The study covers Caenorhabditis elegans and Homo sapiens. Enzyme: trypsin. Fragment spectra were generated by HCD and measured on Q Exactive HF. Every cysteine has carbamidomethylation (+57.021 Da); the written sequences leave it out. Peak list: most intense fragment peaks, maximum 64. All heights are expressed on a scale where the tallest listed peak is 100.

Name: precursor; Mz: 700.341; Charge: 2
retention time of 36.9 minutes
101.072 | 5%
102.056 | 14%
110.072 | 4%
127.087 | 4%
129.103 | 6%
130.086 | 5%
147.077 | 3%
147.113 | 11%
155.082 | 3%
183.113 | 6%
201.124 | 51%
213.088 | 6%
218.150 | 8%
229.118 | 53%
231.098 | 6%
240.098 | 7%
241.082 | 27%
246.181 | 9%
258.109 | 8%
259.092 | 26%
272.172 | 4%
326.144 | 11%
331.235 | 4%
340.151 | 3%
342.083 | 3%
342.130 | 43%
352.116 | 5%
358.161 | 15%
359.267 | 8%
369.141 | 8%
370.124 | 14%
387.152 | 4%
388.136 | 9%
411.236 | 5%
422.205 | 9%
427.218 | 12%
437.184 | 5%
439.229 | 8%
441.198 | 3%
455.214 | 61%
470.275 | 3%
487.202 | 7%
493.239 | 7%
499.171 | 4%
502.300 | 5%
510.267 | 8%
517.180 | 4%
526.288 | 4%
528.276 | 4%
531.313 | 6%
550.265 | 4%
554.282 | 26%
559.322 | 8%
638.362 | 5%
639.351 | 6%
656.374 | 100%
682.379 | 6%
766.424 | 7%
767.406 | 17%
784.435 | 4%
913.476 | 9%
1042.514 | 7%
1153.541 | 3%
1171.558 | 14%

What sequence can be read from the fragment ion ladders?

The precursor is at m/z 700.341, its charge is 2+, and its neutral mass is 1398.667 Da.

y series, C-terminal end first, starting from the mass of water plus a proton (19.018):
y1 147.113: +128.095 = K
y2 218.150: +71.037 = A
y3 331.235: +113.085 = L/I
y5 502.300: +171.065 = a gap that could be G + N
y6 559.322: +57.022 = G
y7 656.374: +97.052 = P
y8 784.435: +128.061 = Q
y9 913.476: +129.041 = E
y10 1042.514: +129.038 = E
y11 1171.558: +129.044 = E
From the last y ion to the intact peptide (MH+): 228.12 = a gap that could be D + L/I, or E + V

b-ion series, N-terminus onward, starting at 1.007 (a proton):
b2 229.118: +228.111 = a gap that could be D + L/I, or E + V, or M + P
b3 358.161: +129.043 = E
b4 487.202: +129.041 = E

So far the sequence reads [gap 228.111]EEEQPG[gap 171.065]LAK, with masses in place of the unread parts. I and L are not distinguished.

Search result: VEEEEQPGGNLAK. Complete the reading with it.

228.111 Da is VE, whose residues add up to 228.111.
171.065 Da is GN, whose residues add up to 171.064.
Its calculated mass is 1398.663 Da, and the precursor gives 1398.667.

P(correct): 99%
Fragment ions: 147.113 [y1], 218.150 [y2], 331.235 [y3], 502.300 [y5], 559.322 [y6], 656.374 [y7], 784.435 [y8], 913.476 [y9], 1042.514 [y10], 1171.558 [y11], 229.118 [b2], 358.161 [b3], 487.202 [b4], 129.103 [y1-H2O], 130.086 [y1-NH3], 639.351 [y7-NH3], 767.406 [y8-NH3], 1153.541 [y11-H2O], 340.151 [b3-H2O], 201.124 [a2], 127.087 [int(PG-CO)], 155.082 [int(PG)], 231.098 [int(EE-CO)], 240.098 [int(EQ-H2O)], 241.082 [int(EE-H2O)], 258.109 [int(EQ)], 259.092 [int(EE)], 326.144 [int(PGGN)], 369.141 [int(EEQ-H2O)], 370.124 [int(EEE-H2O)], 387.152 [int(EEQ)], 388.136 [int(EEE)], 439.229 [int(PGGNL)], 510.267 [int(PGGNLA)], 517.180 [int(EEEE)], 101.072 [immonium Q], 102.056 [immonium E]